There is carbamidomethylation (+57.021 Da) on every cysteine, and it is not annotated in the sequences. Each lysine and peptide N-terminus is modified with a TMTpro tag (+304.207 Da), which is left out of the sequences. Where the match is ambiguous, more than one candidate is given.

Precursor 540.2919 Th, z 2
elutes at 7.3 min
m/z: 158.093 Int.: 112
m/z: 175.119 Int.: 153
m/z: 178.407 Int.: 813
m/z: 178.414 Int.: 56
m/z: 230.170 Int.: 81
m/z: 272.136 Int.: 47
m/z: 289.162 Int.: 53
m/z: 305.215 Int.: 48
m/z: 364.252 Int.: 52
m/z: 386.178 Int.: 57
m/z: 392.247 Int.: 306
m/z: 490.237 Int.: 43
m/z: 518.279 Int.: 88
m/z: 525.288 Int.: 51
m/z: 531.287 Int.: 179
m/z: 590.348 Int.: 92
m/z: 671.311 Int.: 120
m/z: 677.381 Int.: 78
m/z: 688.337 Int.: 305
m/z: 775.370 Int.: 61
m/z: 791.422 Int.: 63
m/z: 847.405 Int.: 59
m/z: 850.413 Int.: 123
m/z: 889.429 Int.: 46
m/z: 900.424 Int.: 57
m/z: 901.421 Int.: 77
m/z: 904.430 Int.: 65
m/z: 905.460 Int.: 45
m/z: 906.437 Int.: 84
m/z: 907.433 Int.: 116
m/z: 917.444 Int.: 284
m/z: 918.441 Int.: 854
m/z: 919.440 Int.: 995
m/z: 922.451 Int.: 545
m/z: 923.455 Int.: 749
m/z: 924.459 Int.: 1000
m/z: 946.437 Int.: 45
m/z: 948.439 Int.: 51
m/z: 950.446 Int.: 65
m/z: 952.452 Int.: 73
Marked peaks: {"392.247": "b1", "688.337": "y7", "531.287": "precursor-H2O++", "175.119": "y1", "671.311": "y7-NH3", "158.093": "y1-NH3", "590.348": "b3", "677.381": "b4", "791.422": "b5", "386.178": "y4-NH3", "289.162": "y3", "364.252": "a1", "305.215": "whole tag", "272.136": "y3-NH3", "905.460": "b7", "490.237": "y5"}
Ranked matches: {"SPTSNGGR": "99%"}
Modifications: only the fixed ones
Molecular formula: C37[13C]7H75N13[15N]2O16
Calculated monoisotopic mass: 1078.5692 Da
Precursor mass error: +0.1 ppm
Backbone bonds with an ion: 5 of 7
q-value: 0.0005
Protein match: Lipolysis-stimulated lipoprotein receptor (LSR, Q86X29)
Protein positions: 512-519
Taxon: Homo sapiens
Precursor neutral mass: 1078.569 Da
Order not shown by the fragments: P2-T3

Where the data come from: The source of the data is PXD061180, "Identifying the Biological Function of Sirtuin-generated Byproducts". Sample from Homo sapiens. Sample details: strain: HCT116; material: cell lysate; extract: soluble fraction after 48-58 °C heat gradient; multiplexed treatments: water control, O-acetyl-ADP-ribose, ADP-ribose, nicotinamide, NAD, AMP (1 mM each). The digesting enzyme was trypsin. How were the spectra acquired? On Orbitrap Fusion Lumos, using HCD.